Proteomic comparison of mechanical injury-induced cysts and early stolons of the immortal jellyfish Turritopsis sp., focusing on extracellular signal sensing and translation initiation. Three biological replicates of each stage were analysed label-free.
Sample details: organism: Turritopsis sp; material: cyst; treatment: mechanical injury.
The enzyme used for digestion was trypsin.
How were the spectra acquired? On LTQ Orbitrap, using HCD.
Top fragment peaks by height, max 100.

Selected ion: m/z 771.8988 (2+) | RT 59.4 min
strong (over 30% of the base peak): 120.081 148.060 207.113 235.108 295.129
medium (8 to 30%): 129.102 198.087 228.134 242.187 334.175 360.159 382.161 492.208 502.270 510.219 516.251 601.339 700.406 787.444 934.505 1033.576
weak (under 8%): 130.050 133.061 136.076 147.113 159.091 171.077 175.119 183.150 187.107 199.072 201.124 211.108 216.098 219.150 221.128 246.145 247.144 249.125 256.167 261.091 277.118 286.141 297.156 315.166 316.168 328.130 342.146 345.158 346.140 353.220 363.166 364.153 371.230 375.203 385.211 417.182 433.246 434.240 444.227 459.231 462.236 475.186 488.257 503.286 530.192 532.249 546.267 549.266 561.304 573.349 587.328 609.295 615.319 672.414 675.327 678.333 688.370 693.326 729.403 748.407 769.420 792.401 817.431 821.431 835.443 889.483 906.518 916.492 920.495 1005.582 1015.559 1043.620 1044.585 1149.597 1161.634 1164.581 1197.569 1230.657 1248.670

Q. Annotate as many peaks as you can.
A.
immonium F: 120.081
y1-H2O: 130.050
y1: 148.060
b2: 242.187
y2-H2O: 277.118
y2: 295.129
VSF-H2O internal: 316.168
VSF internal: 334.175
QSF-H2O internal: 345.158
b3-H2O: 353.220
QSF internal: 363.166
y3-H2O: 364.153
b3: 371.230
y3: 382.161
VVSF internal: 433.246
y4-H2O: 492.208
y4: 510.219
a9: 1005.582
b9-H2O: 1015.559
b9: 1033.576
b10: 1161.634
b11-H2O: 1230.657
b11: 1248.670

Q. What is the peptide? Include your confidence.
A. {"LKEVVVSFMQSFE": "99%"}

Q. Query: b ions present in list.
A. b2, b3, b9, b10 and b11.

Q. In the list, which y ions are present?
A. y1, y2, y3 and y4.

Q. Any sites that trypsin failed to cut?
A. Yes; the enzyme missed 1, after K2.

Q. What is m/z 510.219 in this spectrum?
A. The peak at m/z 510.219 is the ion y4, which here means the last 4 residues (QSFE), charge 1+.